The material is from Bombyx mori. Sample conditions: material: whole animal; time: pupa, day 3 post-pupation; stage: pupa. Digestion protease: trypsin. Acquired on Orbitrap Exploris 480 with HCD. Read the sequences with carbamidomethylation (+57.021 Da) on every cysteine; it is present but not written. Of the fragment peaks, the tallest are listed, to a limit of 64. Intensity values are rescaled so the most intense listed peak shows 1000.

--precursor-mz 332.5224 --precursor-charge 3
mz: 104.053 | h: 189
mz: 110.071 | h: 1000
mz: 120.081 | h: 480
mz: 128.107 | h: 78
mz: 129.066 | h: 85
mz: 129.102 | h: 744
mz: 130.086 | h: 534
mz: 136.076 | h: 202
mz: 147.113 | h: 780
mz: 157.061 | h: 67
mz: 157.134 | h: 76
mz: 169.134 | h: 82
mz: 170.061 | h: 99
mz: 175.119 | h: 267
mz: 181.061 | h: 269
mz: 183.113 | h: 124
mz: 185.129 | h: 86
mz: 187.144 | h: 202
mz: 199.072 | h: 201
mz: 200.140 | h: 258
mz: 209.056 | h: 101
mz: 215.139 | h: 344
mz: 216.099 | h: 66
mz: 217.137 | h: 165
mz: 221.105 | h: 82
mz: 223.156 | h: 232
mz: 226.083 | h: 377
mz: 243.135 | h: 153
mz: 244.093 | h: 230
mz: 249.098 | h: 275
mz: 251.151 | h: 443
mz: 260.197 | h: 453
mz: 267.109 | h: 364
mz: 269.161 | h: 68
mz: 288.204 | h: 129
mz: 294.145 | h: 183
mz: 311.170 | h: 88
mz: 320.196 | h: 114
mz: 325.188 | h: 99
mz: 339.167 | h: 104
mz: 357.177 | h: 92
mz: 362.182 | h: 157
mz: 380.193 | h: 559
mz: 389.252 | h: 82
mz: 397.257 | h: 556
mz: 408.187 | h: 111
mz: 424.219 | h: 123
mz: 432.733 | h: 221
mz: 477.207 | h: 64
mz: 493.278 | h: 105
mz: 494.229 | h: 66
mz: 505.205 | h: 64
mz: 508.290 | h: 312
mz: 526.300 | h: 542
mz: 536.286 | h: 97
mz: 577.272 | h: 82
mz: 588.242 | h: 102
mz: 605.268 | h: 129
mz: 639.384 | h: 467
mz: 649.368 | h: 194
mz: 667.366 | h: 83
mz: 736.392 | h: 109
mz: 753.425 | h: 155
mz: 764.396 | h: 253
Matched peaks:
147.113 y1 +K
260.197 y2 +L
397.257 y3 +H
526.300 y4 +E
639.384 y5 +L
320.196 y5^2
753.425 y6 +N
243.135 b2 +IE
357.177 b3 +N
129.102 y1-H2O
130.086 y1-NH3
508.290 y4-H2O
432.733 y7-H2O^2
339.167 b3-H2O
215.139 a2
216.099 int(EN-CO)
223.156 int(HL-CO)
226.083 int(EN-H2O)
244.093 int(EN)
249.098 int(EH-H2O)
251.151 int(HL)
267.109 int(EH)
362.182 int(LEH-H2O)
380.193 int(LEH)
493.278 int(LEHL)
110.071 imm H
Proposed sequence: IENLEHLK (99%)
Chemical formula: C44H74N12O14
Calculated monoisotopic mass: 994.5447 Da
Precursor error: +0.6 ppm
Bonds covered: 6 of 7
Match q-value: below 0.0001